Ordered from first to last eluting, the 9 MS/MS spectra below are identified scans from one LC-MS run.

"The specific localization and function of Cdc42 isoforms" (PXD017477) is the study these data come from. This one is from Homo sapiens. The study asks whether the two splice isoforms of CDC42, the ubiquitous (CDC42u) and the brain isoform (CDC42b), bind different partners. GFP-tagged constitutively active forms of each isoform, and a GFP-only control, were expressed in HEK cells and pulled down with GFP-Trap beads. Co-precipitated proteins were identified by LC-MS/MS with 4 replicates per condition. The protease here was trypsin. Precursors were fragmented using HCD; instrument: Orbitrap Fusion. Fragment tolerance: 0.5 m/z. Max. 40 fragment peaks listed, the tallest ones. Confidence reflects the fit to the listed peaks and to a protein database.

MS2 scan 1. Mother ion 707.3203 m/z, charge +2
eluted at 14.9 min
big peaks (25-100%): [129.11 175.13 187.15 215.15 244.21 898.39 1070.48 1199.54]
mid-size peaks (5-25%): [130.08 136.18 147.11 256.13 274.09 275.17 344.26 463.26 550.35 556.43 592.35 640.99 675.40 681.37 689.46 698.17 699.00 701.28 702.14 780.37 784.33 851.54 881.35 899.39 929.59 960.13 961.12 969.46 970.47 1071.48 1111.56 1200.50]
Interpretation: TLETANCMSSQTK, probability 90%
Annotated peaks: 147.11 = y1, 463.26 = y4, 550.35 = y5, 681.37 = y6, 784.33 = y7, 898.39 = y8, 969.46 = y9, 1070.48 = y10, 1199.54 = y11, 215.15 = b2, 344.26 = b3, 129.11 = y1-H2O, 881.35 = y8-NH3, 187.15 = a2, 698.17 = parent-H2O²⁺, 899.39 = y8 13C, 970.47 = y9 13C, 1071.48 = y10 13C, 1200.50 = y11 13C

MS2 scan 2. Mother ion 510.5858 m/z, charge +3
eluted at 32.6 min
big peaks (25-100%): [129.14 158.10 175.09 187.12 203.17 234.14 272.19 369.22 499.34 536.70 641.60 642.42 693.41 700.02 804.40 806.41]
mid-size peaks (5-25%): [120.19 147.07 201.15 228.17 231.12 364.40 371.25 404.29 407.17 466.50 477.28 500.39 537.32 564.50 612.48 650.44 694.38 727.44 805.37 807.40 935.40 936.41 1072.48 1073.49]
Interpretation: MVQVHELGCEGISK, probability 90%
Annotated peaks: 147.07 = y1, 234.14 = y2, 404.29 = y4, 693.41 = y7, 806.41 = y8, 935.40 = y9, 1072.48 = y10, 536.70 = y10²⁺, 650.44 = y12²⁺, 700.02 = y13²⁺, 231.12 = b2, 499.34 = b9²⁺, 129.14 = y1-H2O, 203.17 = a2, 694.38 = y7 13C, 807.40 = y8 13C, 936.41 = y9 13C, 1073.49 = y10 13C

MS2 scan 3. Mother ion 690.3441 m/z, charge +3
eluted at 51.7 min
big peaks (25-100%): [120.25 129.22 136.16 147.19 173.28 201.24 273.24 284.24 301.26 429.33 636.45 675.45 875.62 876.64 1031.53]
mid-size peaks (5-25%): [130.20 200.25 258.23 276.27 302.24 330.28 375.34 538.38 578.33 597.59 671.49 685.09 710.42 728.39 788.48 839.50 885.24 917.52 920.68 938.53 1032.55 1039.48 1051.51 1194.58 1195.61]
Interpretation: YHQVSLFYNELHYVEK, probability 99%
Mods: none
Matched intensity: 66%
Annotated peaks: 147.19 = y1, 276.27 = y2, 375.34 = y3, 538.38 = y4, 675.45 = y5, 788.48 = y6, 917.52 = y7, 1031.53 = y8, 1194.58 = y9, 671.49 = y10²⁺, 885.24 = y14²⁺, 636.45 = y15³⁺, 301.26 = b2, 429.33 = b3, 728.39 = b6, 875.62 = b7, 129.22 = y1-H2O, 258.23 = y2-H2O, 710.42 = b6-H2O, 273.24 = a2, 120.25 = imm F, 136.16 = imm Y, 1032.55 = y8 13C, 1195.61 = y9 13C

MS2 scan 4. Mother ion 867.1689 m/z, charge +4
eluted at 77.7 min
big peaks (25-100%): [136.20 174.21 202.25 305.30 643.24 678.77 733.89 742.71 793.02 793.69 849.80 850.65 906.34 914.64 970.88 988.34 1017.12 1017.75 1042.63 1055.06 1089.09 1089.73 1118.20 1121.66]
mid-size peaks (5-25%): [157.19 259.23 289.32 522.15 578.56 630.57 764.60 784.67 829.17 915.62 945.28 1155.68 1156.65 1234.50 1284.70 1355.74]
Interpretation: NSCISEEERDAYEELLTQAEIQGNINKVNR, probability 90%
Annotated peaks: 289.32 = y2, 630.57 = y5, 914.64 = y8, 1042.63 = y9, 522.15 = y9²⁺, 1155.68 = y10, 578.56 = y10²⁺, 1284.70 = y11, 643.24 = y11²⁺, 1355.74 = y12, 678.77 = y12²⁺, 742.71 = y13²⁺, 793.02 = y14²⁺, 849.80 = y15²⁺, 906.34 = y16²⁺, 970.88 = y17²⁺, 945.28 = y24³⁺, 1017.12 = y26³⁺, 1089.09 = y28³⁺, 1118.20 = y29³⁺, 202.25 = b2, 305.30 = b3, 1234.50 = b11, 157.19 = y1-H2O, 174.21 = a2, 136.20 = imm Y, 915.62 = y8 13C, 1156.65 = y10 13C

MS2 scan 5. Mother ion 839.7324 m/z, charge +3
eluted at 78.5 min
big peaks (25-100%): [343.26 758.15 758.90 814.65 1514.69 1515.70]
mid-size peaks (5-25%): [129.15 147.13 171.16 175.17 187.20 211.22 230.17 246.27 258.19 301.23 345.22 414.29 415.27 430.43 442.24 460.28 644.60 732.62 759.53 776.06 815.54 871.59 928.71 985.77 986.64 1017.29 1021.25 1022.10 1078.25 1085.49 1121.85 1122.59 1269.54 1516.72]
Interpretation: SSTSNANDIIPECADKYYDALVK, probability 90%
Annotated peaks: 246.27 = y2, 430.43 = y4, 871.59 = y7, 1514.69 = y13, 758.15 = y13²⁺, 814.65 = y14²⁺, 928.71 = y16²⁺, 985.77 = y17²⁺, 1021.25 = y18²⁺, 1078.25 = y19²⁺, 1121.85 = y20²⁺, 175.17 = b2, 129.15 = y1-H2O, 258.19 = b3-H2O, 345.22 = b4-H2O, 460.28 = b5-NH3, 759.53 = b8-H2O, 147.13 = y1 or a2, 1515.70 = y13 13C

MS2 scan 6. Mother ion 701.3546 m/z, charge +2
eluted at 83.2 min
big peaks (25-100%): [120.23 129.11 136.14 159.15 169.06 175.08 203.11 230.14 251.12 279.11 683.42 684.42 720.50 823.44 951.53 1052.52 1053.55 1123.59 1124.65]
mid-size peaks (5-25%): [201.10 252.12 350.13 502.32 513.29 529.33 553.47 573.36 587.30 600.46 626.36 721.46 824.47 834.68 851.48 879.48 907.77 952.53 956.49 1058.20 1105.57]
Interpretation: FMATQCFATLIR, probability 90%
Annotated peaks: 175.08 = y1, 502.32 = y4, 573.36 = y5, 720.50 = y6, 823.44 = y7, 951.53 = y8, 1052.52 = y9, 1123.59 = y10, 279.11 = b2, 350.13 = b3, 1105.57 = y10-H2O, 553.47 = y10-H2O²⁺, 251.12 = a2, 721.46 = y6 13C, 824.47 = y7 13C, 952.53 = y8 13C, 1053.55 = y9 13C, 1124.65 = y10 13C

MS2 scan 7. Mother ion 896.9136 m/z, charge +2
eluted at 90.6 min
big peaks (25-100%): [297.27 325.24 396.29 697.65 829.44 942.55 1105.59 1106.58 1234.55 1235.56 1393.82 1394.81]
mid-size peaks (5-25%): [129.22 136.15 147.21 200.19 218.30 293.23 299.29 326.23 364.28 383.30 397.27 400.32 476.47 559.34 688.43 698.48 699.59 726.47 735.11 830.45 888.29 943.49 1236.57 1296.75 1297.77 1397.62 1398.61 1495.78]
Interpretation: [-17.0265]-QNVAYEYLCHLEEAK, probability 90%
Annotated peaks: 147.21 = y1, 218.30 = y2, 476.47 = y4, 726.47 = y6, 829.44 = y7, 942.55 = y8, 1105.59 = y9, 1234.55 = y10, 1397.62 = y11, 699.59 = y11²⁺, 735.11 = y12²⁺, 325.24 = b3, 396.29 = b4, 559.34 = b5, 688.43 = b6, 129.22 = y1-H2O, 200.19 = y2-H2O, 297.27 = a3, 888.29 = parent-H2O²⁺, 136.15 = imm Y, 397.27 = b4 13C, 830.45 = y7 13C, 943.49 = y8 13C, 1106.58 = y9 13C, 1235.56 = y10 13C, 1398.61 = y11 13C

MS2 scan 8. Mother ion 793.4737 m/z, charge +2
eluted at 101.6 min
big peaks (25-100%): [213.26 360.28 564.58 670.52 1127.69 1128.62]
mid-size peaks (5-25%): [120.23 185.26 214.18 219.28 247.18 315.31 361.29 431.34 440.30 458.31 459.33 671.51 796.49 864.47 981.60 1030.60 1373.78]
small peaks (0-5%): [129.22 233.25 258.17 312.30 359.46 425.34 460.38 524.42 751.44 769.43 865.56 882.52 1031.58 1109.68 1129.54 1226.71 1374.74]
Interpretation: IVFVPGCSIPLTIVK, probability 90%
Annotated peaks: 359.46 = y3, 460.38 = y4, 670.52 = y6, 1030.60 = y10, 1127.69 = y11, 564.58 = y11²⁺, 1226.71 = y12, 1373.78 = y13, 213.26 = b2, 360.28 = b3, 459.33 = b4, 129.22 = y1-H2O, 1109.68 = y11-H2O, 185.26 = a2, 431.34 = a4, 120.23 = imm F, 361.29 = b3 13C, 671.51 = y6 13C, 1031.58 = y10 13C, 1128.62 = y11 13C, 1374.74 = y13 13C

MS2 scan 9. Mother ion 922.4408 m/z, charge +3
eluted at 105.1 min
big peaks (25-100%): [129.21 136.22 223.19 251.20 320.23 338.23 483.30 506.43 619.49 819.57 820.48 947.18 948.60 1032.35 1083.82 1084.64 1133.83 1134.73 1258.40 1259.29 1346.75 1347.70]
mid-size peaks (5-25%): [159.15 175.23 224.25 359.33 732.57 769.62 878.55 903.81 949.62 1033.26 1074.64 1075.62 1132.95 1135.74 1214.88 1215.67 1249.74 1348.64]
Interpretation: SYSYVCGISSKDEPDWESLIFLAR, probability 90%
Annotated peaks: 175.23 = y1, 359.33 = y3, 506.43 = y4, 619.49 = y5, 732.57 = y6, 819.57 = y7, 948.60 = y8, 1134.73 = y9, 1249.74 = y10, 1346.75 = y11, 903.81 = y15²⁺, 947.18 = y16²⁺, 1032.35 = y18²⁺, 1083.82 = y19²⁺, 1132.95 = y20²⁺, 1214.88 = y21²⁺, 1258.40 = y22²⁺, 251.20 = b2, 338.23 = b3, 320.23 = b3-H2O, 483.30 = b4-H2O, 223.19 = a2, 136.22 = imm Y, 159.15 = imm W, 949.62 = y8 13C, 1135.74 = y9 13C, 1347.70 = y11 13C